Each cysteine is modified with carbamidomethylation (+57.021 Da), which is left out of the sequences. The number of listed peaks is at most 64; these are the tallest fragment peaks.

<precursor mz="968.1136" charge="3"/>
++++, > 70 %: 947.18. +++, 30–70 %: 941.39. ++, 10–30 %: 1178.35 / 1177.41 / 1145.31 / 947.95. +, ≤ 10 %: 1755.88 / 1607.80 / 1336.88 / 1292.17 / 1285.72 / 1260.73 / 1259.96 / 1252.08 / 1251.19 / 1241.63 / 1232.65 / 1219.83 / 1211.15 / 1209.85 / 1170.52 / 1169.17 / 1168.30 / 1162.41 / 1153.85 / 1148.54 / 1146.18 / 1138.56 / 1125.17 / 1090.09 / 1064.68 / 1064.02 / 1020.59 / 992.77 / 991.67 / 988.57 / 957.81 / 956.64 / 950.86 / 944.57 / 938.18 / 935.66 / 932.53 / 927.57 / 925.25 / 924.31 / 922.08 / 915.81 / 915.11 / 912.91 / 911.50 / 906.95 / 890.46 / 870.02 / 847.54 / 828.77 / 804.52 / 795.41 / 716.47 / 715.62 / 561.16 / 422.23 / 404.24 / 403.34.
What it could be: unassigned
Neutral mass: 2901.319 Da

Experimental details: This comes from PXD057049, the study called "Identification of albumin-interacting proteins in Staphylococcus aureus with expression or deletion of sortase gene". Species: Staphylococcus aureus. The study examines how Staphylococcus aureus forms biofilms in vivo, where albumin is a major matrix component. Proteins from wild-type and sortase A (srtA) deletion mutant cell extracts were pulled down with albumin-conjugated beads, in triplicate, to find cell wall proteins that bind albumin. Experimental condition: genotype: wild type; treatment: albumin bait; extract: albumin pull-down. Proteins were cut into peptides with trypsin. Fragmentation: CID; instrument: LTQ Orbitrap Elite. Low-resolution MS/MS; allow 0.5 m/z on fragment masses.